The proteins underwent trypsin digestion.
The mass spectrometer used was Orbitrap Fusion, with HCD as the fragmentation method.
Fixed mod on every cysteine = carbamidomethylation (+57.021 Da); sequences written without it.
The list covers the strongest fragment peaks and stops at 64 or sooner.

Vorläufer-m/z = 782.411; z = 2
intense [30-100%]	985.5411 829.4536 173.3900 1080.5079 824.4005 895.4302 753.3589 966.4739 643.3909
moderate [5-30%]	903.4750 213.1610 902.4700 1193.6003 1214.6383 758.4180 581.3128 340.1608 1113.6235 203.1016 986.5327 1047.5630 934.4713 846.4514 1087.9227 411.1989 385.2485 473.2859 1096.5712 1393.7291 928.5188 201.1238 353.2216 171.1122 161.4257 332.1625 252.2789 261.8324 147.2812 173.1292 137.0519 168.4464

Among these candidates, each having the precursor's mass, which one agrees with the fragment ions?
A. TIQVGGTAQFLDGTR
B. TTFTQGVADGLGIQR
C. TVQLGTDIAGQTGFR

B - TTFTQGVADGLGIQR. Series b and y, matched ions: 0 for A, 8 for B and 1 for C.

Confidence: very strong, 99%
Matched peaks: 203.10 b2, 332.16 b3-H2O, 473.29 y4, 643.39 y6, 758.42 y7, 829.45 y8, 928.52 y9, 985.54 y10, 1096.57 y11-NH3, 1214.64 y12